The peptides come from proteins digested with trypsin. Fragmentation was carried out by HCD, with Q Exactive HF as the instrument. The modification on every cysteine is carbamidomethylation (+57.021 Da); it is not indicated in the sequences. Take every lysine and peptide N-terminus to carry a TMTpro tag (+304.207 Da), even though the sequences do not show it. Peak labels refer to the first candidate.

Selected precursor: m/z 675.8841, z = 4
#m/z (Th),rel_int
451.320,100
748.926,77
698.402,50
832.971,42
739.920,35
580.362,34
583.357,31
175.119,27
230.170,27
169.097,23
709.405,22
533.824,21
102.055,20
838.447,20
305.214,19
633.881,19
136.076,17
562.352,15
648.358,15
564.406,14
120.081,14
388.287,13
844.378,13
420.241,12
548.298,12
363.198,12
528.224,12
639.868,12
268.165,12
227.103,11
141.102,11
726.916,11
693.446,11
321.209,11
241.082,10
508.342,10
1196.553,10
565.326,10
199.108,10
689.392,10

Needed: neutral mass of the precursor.
Result 2699.507 Da; calc: (m/z − 1.00728) × 4.

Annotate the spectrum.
{"102.06": "immonium E", "141.10": "int PA-CO", "169.10": "int PA", "199.11": "int TP", "268.17": "int PAV", "305.21": "cleaved tag", "451.32": "y1", "533.82": "b4++", "562.35": "y2-H2O", "580.36": "y2", "583.36": "b5++", "633.88": "b6++", "689.39": "b7-H2O++", "698.40": "b7++", "709.41": "y3", "739.92": "b8-H2O++", "748.93": "b8++", "832.97": "b10++", "838.45": "y4"}

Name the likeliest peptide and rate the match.
KAEEVTETPAVVEEEK (confidence 99%)